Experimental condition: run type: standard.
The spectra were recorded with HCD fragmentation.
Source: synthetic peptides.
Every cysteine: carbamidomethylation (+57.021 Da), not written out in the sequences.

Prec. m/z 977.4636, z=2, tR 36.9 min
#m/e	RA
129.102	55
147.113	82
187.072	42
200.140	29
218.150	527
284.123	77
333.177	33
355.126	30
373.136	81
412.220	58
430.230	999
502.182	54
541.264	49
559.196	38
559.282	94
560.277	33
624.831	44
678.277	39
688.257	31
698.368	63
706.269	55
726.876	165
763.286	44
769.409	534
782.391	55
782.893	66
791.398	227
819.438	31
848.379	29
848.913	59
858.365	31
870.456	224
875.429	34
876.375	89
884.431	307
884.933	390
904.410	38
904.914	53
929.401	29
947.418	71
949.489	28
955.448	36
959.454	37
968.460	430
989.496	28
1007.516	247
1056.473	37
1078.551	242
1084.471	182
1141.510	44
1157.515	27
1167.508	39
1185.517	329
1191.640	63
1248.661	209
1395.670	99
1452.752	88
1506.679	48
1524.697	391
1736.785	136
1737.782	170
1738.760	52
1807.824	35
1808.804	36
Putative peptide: ADADEGFGLAHTPLEPDAK
Certainty: near certain, 99%
Runners-up: n/a
PTMs: none
Monoisotopic mass: 1952.9116 Da
Backbone bonds with an ion: 16 of 18
Observed mass: 1952.913 Da
Residues the ladder does not order: A1-D2, P13-L14
Annotation: 129.102 y1-18, 147.113 y1, 187.072 b2, 200.140 y2-18, 218.150 y2, 284.123 int PDA, 333.177 y3, 355.126 b4-18, 373.136 b4, 412.220 y4-18, 430.230 y4, 502.182 b5, 541.264 y5-18, 559.196 b6, 624.831 y12(2+), 678.277 a7, 688.257 b7-18, 698.368 y13(2+), 706.269 b7, 726.876 y14(2+), 763.286 b8, 769.409 y7, 782.391 y15-18(2+), 782.893 y15-17(2+), 791.398 y15(2+), 848.379 a9, 848.913 y16(2+), 858.365 b9-18, 870.456 y8, 875.429 y17-18(2+), 876.375 b9, 884.431 y17(2+), 884.933 y17(2+) M+1, 904.410 b18(2+), 904.914 b18(2+) M+1, 929.401 b10-18, 947.418 b10, 968.460 parent-18(2+), 989.496 y9-18, 1007.516 y9, 1056.473 a11, 1078.551 y10, 1084.471 b11, 1157.515 a12, 1167.508 b12-18, 1185.517 b12, 1191.640 y11, 1248.661 y12, 1395.670 b14, 1452.752 y14, 1506.679 b15-18, 1524.697 b15, 1736.785 b17, 1737.782 b17 M+1, 1807.824 b18